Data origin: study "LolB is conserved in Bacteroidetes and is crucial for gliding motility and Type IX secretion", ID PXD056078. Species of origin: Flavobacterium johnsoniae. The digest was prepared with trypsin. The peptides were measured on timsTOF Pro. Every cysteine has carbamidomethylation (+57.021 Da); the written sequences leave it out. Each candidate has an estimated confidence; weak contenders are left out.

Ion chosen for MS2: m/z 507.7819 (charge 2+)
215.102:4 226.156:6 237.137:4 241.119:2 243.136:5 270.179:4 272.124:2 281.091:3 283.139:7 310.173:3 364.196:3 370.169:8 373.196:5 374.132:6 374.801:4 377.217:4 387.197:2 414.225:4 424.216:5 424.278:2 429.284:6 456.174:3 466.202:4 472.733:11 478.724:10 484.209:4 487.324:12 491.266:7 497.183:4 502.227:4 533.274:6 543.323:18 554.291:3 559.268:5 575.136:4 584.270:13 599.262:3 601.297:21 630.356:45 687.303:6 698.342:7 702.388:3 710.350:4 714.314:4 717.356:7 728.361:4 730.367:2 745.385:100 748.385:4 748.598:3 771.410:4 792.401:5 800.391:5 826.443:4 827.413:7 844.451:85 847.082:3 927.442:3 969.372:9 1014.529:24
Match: GIVDSNGKPK (confidence 0.99)
Modifications: none
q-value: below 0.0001
Protein match: Beta-galactosidase (BKM63_19840, A0A1J7BNV8)
Measured neutral mass: 1013.549 Da
Peaks accounted for: internal VD = 215.102, y2-H2O = 226.156, b3 = 270.179, y7-H2O++ = 364.196, y7++ = 373.196, internal DSNG = 374.132, internal SNGK = 387.197, y4 = 429.284, y5 = 543.323, y6 = 630.356, y7-NH3 = 728.361, y7 = 745.385, b8 = 771.410, y8-H2O = 826.443, y8-NH3 = 827.413, y8 = 844.451